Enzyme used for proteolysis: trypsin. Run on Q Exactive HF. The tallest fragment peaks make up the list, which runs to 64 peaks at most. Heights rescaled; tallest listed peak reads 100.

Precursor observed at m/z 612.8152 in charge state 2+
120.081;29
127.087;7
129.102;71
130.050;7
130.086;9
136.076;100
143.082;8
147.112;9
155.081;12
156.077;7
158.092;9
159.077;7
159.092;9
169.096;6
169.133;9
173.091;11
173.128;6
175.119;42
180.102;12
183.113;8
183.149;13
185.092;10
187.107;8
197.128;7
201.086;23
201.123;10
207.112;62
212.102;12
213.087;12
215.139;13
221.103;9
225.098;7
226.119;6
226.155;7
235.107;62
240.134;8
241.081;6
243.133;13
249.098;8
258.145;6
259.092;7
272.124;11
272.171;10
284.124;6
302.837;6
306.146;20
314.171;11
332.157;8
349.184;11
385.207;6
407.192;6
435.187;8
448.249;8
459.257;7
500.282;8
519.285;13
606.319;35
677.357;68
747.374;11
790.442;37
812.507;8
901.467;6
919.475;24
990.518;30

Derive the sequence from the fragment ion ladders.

The 2+ precursor at m/z 612.8152 corresponds to a neutral mass of 1223.616 Da.

Start at 19.018 (water plus a proton) and follow the y series from the C-terminus:
y1 175.119: +156.101 = R
y3 349.184: +174.065 = a gap (could be A + C, or S + S, in either order)
y4 448.249: +99.065 = V
y5 519.285: +71.036 = A
y6 606.319: +87.034 = S
y7 677.357: +71.038 = A
y8 790.442: +113.085 = L/I
y9 919.475: +129.033 = E
y10 990.518: +71.043 = A
What remains between the final y ion and the whole peptide (MH+)? 234.11 = a gap (could be A + Y, or F + S, or H + P, in either order)

b series | from N-terminus | start H+ (1.007):
b2 235.107: +234.100 = a gap (could be A + Y, or F + S, or H + P, in either order)
b3 306.146: +71.039 = A
b4 435.187: +129.041 = E

Sequence with mass gaps: {234.100}AELASAV{174.065}R. Each L may be isoleucine.

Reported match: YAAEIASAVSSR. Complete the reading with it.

YA accounts for the 234.100 gap (calc. 234.100).
SS accounts for the 174.065 gap (calc. 174.064).
Whole peptide: calculated 1223.615 Da, measured 1223.616.

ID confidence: very high
Assigned peaks: 136.076 is Y immonium, 143.082 is internal AA, 158.092 is y1-17, 159.077 is internal AS, 169.096 is internal VS-18, 173.091 is internal AE-28, 175.119 is y1, 187.107 is internal VS, 201.086 is internal AE, 207.112 is a2, 215.139 is internal EI-28, 235.107 is b2, 240.134 is internal SAV-18, 243.133 is internal EI, 258.145 is internal SAV, 272.124 is internal AAE, 306.146 is b3, 314.171 is internal AEI, 332.157 is y3-17, 349.184 is y3, 385.207 is internal AAEI, 407.192 is a4, 435.187 is b4, 448.249 is y4, 519.285 is y5, 606.319 is y6, 677.357 is y7, 790.442 is y8, 901.467 is y9-18, 919.475 is y9, 990.518 is y10